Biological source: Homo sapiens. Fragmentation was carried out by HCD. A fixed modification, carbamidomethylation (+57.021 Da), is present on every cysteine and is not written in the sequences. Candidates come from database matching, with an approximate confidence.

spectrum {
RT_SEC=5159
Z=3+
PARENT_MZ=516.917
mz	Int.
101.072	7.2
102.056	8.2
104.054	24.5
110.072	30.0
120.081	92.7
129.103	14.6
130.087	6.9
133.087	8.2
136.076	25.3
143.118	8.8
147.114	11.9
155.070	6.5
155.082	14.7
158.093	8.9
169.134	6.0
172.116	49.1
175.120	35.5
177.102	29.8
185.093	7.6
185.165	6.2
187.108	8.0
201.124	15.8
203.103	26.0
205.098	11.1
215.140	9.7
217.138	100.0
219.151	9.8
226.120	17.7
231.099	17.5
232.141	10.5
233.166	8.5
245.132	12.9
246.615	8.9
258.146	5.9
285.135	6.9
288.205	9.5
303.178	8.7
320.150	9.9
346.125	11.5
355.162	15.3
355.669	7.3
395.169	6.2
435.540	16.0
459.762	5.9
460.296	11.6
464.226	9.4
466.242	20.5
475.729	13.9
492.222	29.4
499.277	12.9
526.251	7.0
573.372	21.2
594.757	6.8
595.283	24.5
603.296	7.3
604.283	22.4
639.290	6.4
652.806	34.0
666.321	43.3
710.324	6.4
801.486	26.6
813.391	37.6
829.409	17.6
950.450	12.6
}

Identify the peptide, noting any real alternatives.
MLPGAEHFAEYAGR
Certainty: high

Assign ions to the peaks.
a2 217.14
immonium F 120.08
y6 666.32
y7 813.39
y1 175.12
y12++ 652.81
immonium H 110.07
internal PGAEH 492.22
immonium Y 136.08
y5 595.28
immonium M 104.05
y11++ 604.28
y4 466.24
internal PGA 226.12
y12+++ 435.54
internal PGAE 355.16
internal PG 155.08
y8++ 475.73
b2 245.13
y8 950.45
y2 232.14
y1-NH3 158.09
y3 303.18
immonium E 102.06
internal HF 285.14
internal PGAEHF 639.29
internal GAEH 395.17